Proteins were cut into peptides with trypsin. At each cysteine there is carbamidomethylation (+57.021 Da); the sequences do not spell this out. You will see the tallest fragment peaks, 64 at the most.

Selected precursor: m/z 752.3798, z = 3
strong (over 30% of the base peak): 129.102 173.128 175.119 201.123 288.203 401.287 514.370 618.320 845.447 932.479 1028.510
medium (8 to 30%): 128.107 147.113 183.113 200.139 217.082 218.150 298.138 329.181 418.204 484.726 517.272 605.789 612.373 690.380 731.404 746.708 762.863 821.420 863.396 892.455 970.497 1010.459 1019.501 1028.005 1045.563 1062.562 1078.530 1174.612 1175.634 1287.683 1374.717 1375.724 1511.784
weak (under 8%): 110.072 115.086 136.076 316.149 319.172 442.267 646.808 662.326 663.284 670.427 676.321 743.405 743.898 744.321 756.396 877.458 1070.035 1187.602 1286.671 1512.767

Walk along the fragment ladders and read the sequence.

The precursor, m/z 752.3798 with charge state 3+, has neutral mass 2254.118 Da.

Reading the y ions from the C-terminus, with water plus a proton (19.018) as the start:
y1 175.119: +156.101 = R
y3 418.204: +243.085 = a gap (could be D + Q, or E + N, or G + W, in either order)
y4 517.272: +99.068 = V
y5 618.320: +101.048 = T
y6 731.404: +113.084 = L/I
y7 845.447: +114.043 = N
y8 932.479: +87.032 = S
y9 1045.563: +113.084 = L/I
y10 1174.612: +129.049 = E
y11 1287.683: +113.071 = L/I
y12 1374.717: +87.034 = S
y13 1511.784: +137.067 = H
Mass difference, last y ion to MH+: 743.34 = an unread stretch

b ions, from the N-terminus, starting at a proton (1.007):
b2 201.123: +200.116 = a gap (could be L/I + S, or T + V, in either order)
b3 316.149: +115.026 = D

Between the cleavages of b 316.149 and y 1511.784, by the precursor mass: 428.20 = an unread stretch

These singly charged ions give only part of the sequence: (200.116 Da)D(428.20 Da)HSLELSNLTV(243.085 Da)R. L stands for leucine or isoleucine, which have the same mass.

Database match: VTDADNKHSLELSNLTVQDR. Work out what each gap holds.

200.116: VT, 200.116 by calculation
428.20: ADNK, 428.202 by calculation
243.085: QD, 243.086 by calculation
Calculated mass 2254.119 Da; observed 2254.118 Da.

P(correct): 99%
Annotation: 110.072 immonium H, 173.128 a2, 175.119 y1, 183.113 b2-H2O, 201.123 b2, 217.082 internal TD, 298.138 b3-H2O, 316.149 b3, 418.204 y3, 484.726 b9 2+, 517.272 y4, 605.789 b11 2+, 618.320 y5, 662.326 b12 2+, 731.404 y6, 746.708 precursor-NH3 3+, 756.396 y13 2+, 762.863 b14 2+, 845.447 y7, 863.396 b8-H2O, 877.458 y15 2+, 932.479 y8, 970.497 y17 2+, 1019.501 y18-NH3 2+, 1028.005 y18 2+, 1028.510 y18 2+ isotope, 1045.563 y9, 1070.035 y19-NH3 2+, 1078.530 y19 2+, 1174.612 y10, 1287.683 y11, 1374.717 y12, 1511.784 y13
Further peaks fit a co-eluting peptide: KAEIGIAMGSGTAVAK (2+, m/z 752.41): 147.113 y1, 200.139 b2, 218.150 y2, 329.181 b3, 442.267 b4, 612.373 b6, 690.380 y8, 821.420 y9, 892.455 y10, 1062.562 y12, 1187.602 b13, 1286.671 b14, 1375.724 y15